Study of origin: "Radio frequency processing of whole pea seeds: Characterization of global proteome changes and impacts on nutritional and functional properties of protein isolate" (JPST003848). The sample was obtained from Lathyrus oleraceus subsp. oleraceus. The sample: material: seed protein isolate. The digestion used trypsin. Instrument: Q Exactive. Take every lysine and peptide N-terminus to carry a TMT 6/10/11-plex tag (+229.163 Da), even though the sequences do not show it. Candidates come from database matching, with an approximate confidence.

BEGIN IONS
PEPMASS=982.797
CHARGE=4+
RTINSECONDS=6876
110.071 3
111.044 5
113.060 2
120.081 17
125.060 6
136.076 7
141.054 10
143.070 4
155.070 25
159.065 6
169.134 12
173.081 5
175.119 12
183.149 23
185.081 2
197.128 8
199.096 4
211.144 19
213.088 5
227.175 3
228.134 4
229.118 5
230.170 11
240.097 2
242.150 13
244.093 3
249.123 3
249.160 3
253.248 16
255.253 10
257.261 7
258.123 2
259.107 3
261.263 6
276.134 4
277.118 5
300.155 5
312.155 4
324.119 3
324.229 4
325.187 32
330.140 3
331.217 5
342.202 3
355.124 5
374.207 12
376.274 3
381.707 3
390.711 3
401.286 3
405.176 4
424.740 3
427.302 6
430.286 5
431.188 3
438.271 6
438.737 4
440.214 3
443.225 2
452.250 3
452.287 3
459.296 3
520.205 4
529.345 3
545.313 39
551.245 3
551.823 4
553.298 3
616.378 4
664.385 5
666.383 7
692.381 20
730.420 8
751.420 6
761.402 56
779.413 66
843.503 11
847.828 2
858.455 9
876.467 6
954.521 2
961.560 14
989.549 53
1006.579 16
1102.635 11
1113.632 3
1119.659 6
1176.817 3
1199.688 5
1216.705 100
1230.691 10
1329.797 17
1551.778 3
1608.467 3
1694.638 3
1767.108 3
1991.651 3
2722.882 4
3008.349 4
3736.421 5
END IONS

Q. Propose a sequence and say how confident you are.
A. {"TVDFSPILQFEQDPVQILDALLPLYLNSQILR": 0.99}

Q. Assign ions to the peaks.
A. y1 (175.119), y3 (401.286), y4 (529.345), y5 (616.378), y6 (730.420), y7 (843.503), y9 (1119.659), y10 (1216.705), y11 (1329.797), b1 (331.217), b2 (430.286), b3 (545.313), b4 (692.381), b5 (779.413), b6 (876.467), b7 (989.549), b8 (1102.635), b9 (1230.691), y10-NH3 (1199.688), b5-H2O (761.402), b6-H2O (858.455), a4 (664.385), a5 (751.420), a7 (961.560), internal PV-CO (169.134), internal PI-CO (183.149), internal PV (197.128), internal PI (211.144), internal DP (213.088), internal IL (227.175), internal VQ (228.134), internal LD (229.118), internal LQ (242.150), internal QD (244.093), internal FE-CO (249.123), internal FE-H2O (259.107), internal QF (276.134), internal FE (277.118), internal LDA (300.155), internal DPV (312.155), internal PIL (324.229), internal PVQ (325.187), internal NSQ (330.140), internal ILD (342.202), internal PLY (374.207), internal QFE (405.176), internal PVQI (438.271), internal QDPV (440.214), internal LNSQ (443.225), internal PILQ (452.287), internal FEQD (520.205), internal PVQILD (666.383), immonium F (120.081), immonium Y (136.076), tag ion (230.170)

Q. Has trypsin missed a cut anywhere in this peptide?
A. No missed sites.